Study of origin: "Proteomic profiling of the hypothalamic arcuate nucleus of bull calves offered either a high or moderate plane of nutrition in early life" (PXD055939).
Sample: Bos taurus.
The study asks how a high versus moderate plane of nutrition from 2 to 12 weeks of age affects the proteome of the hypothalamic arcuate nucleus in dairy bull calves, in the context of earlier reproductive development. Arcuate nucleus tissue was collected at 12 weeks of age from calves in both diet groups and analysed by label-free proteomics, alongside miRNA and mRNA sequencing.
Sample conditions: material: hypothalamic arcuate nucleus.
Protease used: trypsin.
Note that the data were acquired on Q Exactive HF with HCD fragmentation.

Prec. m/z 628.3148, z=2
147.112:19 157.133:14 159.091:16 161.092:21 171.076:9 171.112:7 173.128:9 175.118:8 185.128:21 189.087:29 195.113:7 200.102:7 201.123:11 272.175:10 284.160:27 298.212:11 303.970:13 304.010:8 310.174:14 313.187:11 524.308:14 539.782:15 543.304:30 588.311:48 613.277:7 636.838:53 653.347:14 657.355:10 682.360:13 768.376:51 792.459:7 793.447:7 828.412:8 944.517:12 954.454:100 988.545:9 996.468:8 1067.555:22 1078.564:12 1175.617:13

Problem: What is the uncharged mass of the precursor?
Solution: 1254.615 Da, where the mass equals 2 times (m/z − 1.00728).

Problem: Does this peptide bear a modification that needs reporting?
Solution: No, none to report.

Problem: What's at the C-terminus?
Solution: It is lysine (K).

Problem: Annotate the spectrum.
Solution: 147.112 -> y1 | 159.091 -> imm. W | 161.092 -> a2 | 171.076 -> b2-18 | 173.128 -> internal SI-28 | 189.087 -> b2 | 201.123 -> internal SI | 284.160 -> b3-18 | 310.174 -> y2 | 524.308 -> y4 | 653.347 -> y5 | 768.376 -> y6 | 954.454 -> y7

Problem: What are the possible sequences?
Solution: TSIWDETLYK
Probability correct: 99%
Probable co-eluting peptide: ALIAQLPPPAIDHEQLR (3+), giving 175.118 -> y1 | 185.128 -> b2 | 298.212 -> b3 | 682.360 -> y5 | 1078.564 -> y9 | 1175.617 -> y10